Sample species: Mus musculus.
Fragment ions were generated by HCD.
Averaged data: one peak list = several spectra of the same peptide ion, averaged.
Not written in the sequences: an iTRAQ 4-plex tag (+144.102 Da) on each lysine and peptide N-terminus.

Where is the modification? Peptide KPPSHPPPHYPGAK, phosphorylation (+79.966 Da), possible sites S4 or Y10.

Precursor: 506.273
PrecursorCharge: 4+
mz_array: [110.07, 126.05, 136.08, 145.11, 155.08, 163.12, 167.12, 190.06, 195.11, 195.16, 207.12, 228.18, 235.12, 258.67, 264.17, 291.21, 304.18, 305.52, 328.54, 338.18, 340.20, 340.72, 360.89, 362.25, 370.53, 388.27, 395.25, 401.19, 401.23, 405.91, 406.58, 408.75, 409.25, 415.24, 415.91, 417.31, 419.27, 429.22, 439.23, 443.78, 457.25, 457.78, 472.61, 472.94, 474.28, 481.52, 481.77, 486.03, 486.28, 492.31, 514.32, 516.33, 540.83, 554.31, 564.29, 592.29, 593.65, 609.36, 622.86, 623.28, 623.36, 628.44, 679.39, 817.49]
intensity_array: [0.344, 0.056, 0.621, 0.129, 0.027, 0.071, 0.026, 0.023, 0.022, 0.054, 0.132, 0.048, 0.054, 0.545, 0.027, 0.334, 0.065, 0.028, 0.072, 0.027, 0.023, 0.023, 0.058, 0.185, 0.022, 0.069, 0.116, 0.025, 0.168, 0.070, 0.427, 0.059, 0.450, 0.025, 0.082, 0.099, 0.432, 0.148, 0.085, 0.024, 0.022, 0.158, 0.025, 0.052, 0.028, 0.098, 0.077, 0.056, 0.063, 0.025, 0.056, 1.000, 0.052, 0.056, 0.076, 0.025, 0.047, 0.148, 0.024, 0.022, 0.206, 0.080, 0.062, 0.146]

Fits S4, not Y10: b(6) 3+ at 338.18, y(9) 2+ at 554.31 and y(5) at 679.39. The location is S4: KPPS(ph)HPPPHYPGAK.

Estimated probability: 0.99
Peak assignments:
  110.07 imm H
  136.08 imm Y
  145.11 tag ion
  155.08 internal PG
  167.12 internal PP-CO
  195.11 internal PP
  207.12 internal HP-CO
  235.12 internal HP
  258.67 y(4) 2+
  291.21 y(1)
  338.18 b(6) 3+
  340.20 y(5) 2+
  340.72 b(4)-H3PO4 2+
  362.25 y(2)
  370.53 b(7) 3+
  409.25 b(5)-H3PO4 2+
  417.31 b(1)
  419.27 y(3)
  429.22 internal HPPP
  457.25 y(7) 2+
  457.78 b(6)-H3PO4 2+
  481.77 precursor-H3PO4 4+
  516.33 y(4)
  554.31 y(9) 2+
  592.29 internal PPPHY
  623.36 b(9)-H3PO4 2+
  679.39 y(5)
  817.49 b(5)-H3PO4